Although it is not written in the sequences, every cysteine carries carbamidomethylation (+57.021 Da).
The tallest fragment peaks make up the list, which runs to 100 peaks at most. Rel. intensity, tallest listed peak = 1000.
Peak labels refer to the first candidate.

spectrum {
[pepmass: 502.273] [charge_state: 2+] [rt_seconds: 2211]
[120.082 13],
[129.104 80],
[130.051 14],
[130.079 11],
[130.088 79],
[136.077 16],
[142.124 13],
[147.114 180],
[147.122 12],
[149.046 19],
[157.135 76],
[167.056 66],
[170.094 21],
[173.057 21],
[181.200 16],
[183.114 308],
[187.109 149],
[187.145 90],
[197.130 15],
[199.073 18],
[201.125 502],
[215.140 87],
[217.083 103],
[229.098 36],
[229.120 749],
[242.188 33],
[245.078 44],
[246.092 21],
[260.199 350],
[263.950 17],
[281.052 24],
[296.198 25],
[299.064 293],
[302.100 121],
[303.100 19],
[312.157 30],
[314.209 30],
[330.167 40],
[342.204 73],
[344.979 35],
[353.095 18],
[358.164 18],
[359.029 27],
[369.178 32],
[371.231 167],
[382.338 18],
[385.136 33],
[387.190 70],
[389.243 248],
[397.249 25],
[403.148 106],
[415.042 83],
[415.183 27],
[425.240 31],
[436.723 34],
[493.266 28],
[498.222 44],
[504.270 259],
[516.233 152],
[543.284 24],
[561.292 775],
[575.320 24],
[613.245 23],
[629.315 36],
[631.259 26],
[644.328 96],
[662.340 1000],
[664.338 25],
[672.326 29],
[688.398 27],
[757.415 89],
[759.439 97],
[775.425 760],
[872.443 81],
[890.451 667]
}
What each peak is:
y1 +K	147.114
y2 +I	260.199
y3 +E	389.243
y4 +N(+0.98)	504.270
y5 +G	561.292
y6 +T	662.340
y7 +L	775.425
y8 +D	890.451
b2 +LD	229.120
b3 +L	342.204
y1-H2O	129.104
y1-NH3	130.088
y2-H2O	242.188
y3-H2O	371.231
y5-H2O	543.284
y6-H2O	644.328
y7-H2O	757.415
y8-H2O	872.443
y8-H2O²⁺	436.723
b4-H2O	425.240
a2	201.125
a3	314.209
prec-H2O²⁺	493.266
internal GN(+0.98)	173.057
internal LT-CO	187.145
internal LT-H2O	197.130
internal LT	215.140
internal N(+0.98)E-CO	217.083
internal N(+0.98)E	245.078
internal GN(+0.98)E	302.100
internal DLT-H2O	312.157
internal DLT	330.167
internal N(+0.98)EI	358.164
internal DLTG	387.190
internal TGN(+0.98)E	403.148
internal GN(+0.98)EI	415.183
Candidate: LDLTGN(+0.98)EIK
Chance of being right: 99%
PTMs: deamidation on N6
Theoretical neutral mass: 1002.5233 Da
Bond coverage: 8 of 8
Source protein: Leucine-rich repeat transmembrane neuronal protein 2 (LRRTM2, O43300)
Protein's organism: Homo sapiens
Neutral mass: 1002.531 Da
Order taken from the database: none

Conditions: Sampled organism(s): Homo sapiens. The digesting enzyme was trypsin. These are HCD spectra.